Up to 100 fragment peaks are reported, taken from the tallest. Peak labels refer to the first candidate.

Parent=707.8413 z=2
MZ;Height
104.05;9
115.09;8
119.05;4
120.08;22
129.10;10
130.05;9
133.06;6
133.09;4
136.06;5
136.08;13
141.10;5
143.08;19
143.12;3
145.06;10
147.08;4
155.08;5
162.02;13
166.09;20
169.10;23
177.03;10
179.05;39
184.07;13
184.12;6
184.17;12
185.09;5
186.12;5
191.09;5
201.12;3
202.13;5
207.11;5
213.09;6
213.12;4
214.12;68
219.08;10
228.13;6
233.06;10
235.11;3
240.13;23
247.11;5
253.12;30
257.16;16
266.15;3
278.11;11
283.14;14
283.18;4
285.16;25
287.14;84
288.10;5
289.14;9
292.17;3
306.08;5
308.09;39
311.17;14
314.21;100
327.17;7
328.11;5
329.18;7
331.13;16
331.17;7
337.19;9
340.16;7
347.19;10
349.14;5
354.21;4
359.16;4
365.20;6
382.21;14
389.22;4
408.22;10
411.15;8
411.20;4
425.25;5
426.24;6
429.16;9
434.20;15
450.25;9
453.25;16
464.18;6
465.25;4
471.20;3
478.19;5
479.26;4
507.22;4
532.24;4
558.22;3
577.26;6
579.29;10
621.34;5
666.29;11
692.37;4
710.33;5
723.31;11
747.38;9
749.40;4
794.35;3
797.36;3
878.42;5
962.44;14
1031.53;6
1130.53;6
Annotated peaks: M immonium (104.05); a2 (115.09); F immonium (120.08); b2 (143.08); y1 (166.09); a3 (186.12); b3 (214.12); y2-H2O (235.11); internal AAP (240.13); y2 (253.12); a4 (257.16); internal PAP (266.15); internal PGQ (283.14); b4 (285.16); internal AAAP (311.17); internal APAP (337.19); internal GPGQ (340.16); a5 (354.21); b5 (382.21); internal PAPAA (408.22); a6 (425.25); b6 (453.25); internal PAPAAG (465.25); b8 (621.34); y6 (666.29); b9 (692.37); y7 (723.31); b10 (749.40); y8 (794.35); y10 (962.44); b13 (1031.53); y12 (1130.53)
Sequences that fit:
  AAAAPAPAAGPGQMSF [0.99]
PTMs: none | Molecular formula: C62H95N17O19S | Calculated mass: 1413.6711 Da | Precursor error: -2.1 ppm | Cleavages seen: 11 of 15 | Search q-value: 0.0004 | Organism: Mus musculus | Neutral mass: 1413.668 Da

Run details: The sample analysed here came from Mus musculus. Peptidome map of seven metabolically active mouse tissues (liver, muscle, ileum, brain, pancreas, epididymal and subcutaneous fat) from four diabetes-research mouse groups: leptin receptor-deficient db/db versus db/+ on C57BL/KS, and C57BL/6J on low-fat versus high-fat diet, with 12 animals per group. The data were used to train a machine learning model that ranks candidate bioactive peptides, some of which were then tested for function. Digestion protocol: none (no protease). Tandem mass spectra were obtained by HCD.